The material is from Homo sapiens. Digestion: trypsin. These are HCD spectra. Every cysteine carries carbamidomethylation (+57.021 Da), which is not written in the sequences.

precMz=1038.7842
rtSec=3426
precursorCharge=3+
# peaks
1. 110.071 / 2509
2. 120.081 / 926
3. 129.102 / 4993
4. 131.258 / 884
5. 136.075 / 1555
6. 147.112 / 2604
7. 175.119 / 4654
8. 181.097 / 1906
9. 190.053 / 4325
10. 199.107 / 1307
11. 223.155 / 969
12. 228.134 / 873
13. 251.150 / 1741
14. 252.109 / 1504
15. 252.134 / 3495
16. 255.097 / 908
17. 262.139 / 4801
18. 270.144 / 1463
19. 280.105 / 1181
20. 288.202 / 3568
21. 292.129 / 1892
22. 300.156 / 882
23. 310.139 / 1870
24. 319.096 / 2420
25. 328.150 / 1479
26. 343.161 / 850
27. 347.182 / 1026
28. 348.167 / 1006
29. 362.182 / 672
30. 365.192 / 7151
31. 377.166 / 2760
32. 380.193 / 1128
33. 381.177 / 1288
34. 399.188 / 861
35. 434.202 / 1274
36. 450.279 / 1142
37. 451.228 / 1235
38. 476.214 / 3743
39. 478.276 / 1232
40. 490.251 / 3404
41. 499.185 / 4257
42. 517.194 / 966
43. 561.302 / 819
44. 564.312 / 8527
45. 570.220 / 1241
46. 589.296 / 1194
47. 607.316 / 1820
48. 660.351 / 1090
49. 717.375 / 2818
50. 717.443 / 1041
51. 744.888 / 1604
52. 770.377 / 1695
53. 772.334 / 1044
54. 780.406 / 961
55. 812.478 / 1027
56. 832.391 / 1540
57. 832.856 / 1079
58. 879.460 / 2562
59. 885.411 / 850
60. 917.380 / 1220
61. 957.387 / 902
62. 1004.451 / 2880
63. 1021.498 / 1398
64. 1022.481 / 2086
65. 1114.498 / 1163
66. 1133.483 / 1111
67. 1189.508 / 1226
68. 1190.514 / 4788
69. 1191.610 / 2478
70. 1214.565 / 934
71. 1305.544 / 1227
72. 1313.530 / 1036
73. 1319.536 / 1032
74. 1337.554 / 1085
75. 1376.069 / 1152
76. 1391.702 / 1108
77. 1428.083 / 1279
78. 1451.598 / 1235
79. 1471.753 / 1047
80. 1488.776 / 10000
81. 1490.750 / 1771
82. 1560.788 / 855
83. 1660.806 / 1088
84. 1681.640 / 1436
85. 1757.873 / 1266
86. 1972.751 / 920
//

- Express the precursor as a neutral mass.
  3113.331 Da, obtained as 3 × (m/z − 1.00728).

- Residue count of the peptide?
  The peptide is 27 residues long.

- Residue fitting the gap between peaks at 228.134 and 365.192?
  Between the peaks lies a gap of 137.058, matching histidine (H), for which the residue mass is 137.059.

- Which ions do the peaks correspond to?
  m/z 147.112: y1 +K
m/z 262.139: y2 +D
m/z 377.166: y3 +D
m/z 490.251: y4 +L
m/z 660.351: y6 +GI
m/z 717.375: y7 +G
m/z 1004.451: y10 +GN[Deamidated]D
m/z 1133.483: y11 +E
m/z 1190.514: y12 +G
m/z 228.134: b2 +IN
m/z 365.192: b3 +H
m/z 478.276: b4 +L
m/z 607.316: b5 +E
m/z 770.377: b6 +Y
m/z 129.102: y1-18
m/z 347.182: b3-18
m/z 348.167: b3-17
m/z 450.279: a4
m/z 343.161: internal-DGGI
m/z 362.182: internal-HLE-18
m/z 380.193: internal-HLE
m/z 110.071: Imm-H
m/z 120.081: Imm-F
m/z 136.075: Imm-Y

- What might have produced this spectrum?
  1. INHLEYEDQYKDDNFGEGN[Deamidated]DGGILDDK (prob. 0.99)

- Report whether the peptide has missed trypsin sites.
  The enzyme failed to cut after K11, giving a count of 1.